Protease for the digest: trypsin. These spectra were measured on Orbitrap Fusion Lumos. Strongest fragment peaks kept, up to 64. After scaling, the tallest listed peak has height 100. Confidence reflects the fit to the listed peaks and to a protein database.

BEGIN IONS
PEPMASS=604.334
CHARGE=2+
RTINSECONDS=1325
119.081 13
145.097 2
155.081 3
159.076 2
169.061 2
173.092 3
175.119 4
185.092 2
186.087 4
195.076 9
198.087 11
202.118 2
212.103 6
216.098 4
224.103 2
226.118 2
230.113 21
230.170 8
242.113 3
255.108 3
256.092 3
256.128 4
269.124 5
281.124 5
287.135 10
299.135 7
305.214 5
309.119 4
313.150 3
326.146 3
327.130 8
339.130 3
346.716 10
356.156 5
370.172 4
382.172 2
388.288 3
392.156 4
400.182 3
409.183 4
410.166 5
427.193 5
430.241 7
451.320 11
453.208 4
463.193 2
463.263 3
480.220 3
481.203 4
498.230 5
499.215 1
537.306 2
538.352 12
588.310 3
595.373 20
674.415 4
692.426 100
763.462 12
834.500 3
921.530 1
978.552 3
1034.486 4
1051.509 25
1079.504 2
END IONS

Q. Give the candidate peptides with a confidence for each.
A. TQGSAAPGSK(+304.21) - 0.99

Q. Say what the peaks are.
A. 451.320 y1, 538.352 y2, 595.373 y3, 692.426 y4, 763.462 y5, 834.500 y6, 921.530 y7, 978.552 y8, 230.113 b2, 287.135 b3, 674.415 y4-18, 212.103 b2-18, 269.124 b3-18, 356.156 b4-18, 427.193 b5-18, 498.230 b6-18, 499.215 b6-17, 202.118 a2, 155.081 internal PG, 159.076 internal SA, 186.087 internal QG, 198.087 internal GSA-18, 216.098 internal GSA, 224.103 internal PGS-18, 226.118 internal APG, 242.113 internal PGS, 313.150 internal APGS, 305.214 cleaved tag

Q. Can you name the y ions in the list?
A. y1, y2, y3, y4, y5, y6, y7 and y8.

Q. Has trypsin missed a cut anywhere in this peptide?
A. Missed sites: 0.

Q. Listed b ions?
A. b2 and b3.